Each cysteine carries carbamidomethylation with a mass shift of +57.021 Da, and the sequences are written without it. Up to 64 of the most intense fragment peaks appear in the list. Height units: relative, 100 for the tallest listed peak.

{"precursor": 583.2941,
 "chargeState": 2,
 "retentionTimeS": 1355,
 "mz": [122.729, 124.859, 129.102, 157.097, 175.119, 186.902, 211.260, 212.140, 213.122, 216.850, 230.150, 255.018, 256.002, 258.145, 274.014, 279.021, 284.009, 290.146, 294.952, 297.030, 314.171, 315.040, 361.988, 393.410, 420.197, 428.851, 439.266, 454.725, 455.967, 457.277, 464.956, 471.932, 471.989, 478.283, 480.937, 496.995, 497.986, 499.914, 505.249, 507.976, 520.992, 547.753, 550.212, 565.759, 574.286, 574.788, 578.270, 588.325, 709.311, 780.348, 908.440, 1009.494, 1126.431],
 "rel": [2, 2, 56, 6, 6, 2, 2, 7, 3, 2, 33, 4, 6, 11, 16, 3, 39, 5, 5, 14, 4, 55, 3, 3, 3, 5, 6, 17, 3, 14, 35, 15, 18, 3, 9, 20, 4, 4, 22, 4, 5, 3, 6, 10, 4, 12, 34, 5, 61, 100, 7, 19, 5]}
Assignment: GVTKAMGTMNR 99%
PTMs: none | Monoisotopic mass: 1164.5743 Da | Precursor error: -0.6 ppm | Intensity explained: 56% | Backbone bonds with an ion: 7 of 10 | Residues the ladder does not order: G1-V2, G7-T8, M9-N10
Fragment annotation:
mz,ion
129.102,a2
157.097,b2
175.119,y1
230.150,a3
258.145,b3
314.171,b7-H2O++
420.197,y3
439.266,b5-H2O
454.725,y8++
457.277,b5
505.249,y9++
574.286,parent-H2O++
574.788,parent-NH3++
578.270,y5
709.311,y6
780.348,y7
908.440,y8
1009.494,y9

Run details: Derived from Homo sapiens. Peptides were produced with trypsin as the protease. The spectra were recorded with HCD fragmentation.